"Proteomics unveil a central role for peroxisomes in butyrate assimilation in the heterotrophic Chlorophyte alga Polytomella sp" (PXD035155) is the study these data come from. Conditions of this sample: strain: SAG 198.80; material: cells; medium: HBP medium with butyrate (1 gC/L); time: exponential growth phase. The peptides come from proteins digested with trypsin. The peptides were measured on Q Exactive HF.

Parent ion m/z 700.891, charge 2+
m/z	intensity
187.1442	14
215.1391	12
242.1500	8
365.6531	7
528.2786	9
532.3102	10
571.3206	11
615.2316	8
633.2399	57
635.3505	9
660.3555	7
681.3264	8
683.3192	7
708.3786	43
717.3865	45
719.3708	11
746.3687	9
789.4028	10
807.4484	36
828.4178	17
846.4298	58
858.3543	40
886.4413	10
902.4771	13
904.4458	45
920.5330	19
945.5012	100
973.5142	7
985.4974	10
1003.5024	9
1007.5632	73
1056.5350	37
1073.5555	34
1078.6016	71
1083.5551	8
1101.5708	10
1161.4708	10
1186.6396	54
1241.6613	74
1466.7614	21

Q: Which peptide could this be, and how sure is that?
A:
1. TILQVEGQTGLNK [confident]

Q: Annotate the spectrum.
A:
a2+ 187.1442
b2+ 215.1391
y10-H2O++ 528.2786
y5+ 532.3102
y7+ 717.3865
y8-H2O+ 828.4178
y8+ 846.4298
y9+ 945.5012
y10-NH3+ 1056.5350
y10+ 1073.5555
y11+ 1186.6396

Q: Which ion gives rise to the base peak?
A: Identity of m/z 945.5012: y9+ - the last 9 residues (VEGQTGLNK), charge 1+.

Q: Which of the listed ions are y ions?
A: y5, y7, y8, y9, y10 and y11.